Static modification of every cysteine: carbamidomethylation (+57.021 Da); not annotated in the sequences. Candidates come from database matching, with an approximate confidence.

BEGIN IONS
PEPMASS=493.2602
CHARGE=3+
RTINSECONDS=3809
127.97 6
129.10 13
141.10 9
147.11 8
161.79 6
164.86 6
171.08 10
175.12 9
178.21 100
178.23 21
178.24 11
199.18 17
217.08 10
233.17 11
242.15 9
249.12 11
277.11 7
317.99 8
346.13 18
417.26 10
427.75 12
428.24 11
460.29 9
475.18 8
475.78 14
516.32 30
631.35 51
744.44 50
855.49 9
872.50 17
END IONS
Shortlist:
- TDEFLQLDVK(gg)R | 0.99
Modified residues: a diglycine remnant of ubiquitin on K10 | Intensity explained: 46% | Cleavages seen: 8 of 10 | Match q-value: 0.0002 | From protein: Kelch-like protein 7 (KLHL7, Q8IXQ5) | Measured neutral mass: 1476.759 Da | Stretches of unproven order: T1-D2, F4-L5
Fragment assignments: 175.12: y1, 417.26: y2, 516.32: y3, 631.35: y4, 744.44: y5, 872.50: y6, 217.08: b2, 346.13: b3, 427.75: y6-H2O²⁺, 428.24: y6-NH3²⁺, 475.18: b4-H2O, 242.15: LQ internal

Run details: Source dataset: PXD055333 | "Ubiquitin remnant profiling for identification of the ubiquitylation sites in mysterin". Species: Homo sapiens. Sample details: strain: HEK293T; material: cells; genotype: mysterin RING finger mutant (H4014N) overexpression; extract: K-ε-GG ubiquitin remnant peptide enrichment. Proteolysis was carried out with trypsin. Mass spectrometer: Orbitrap Fusion Lumos. Fragmentation method: HCD.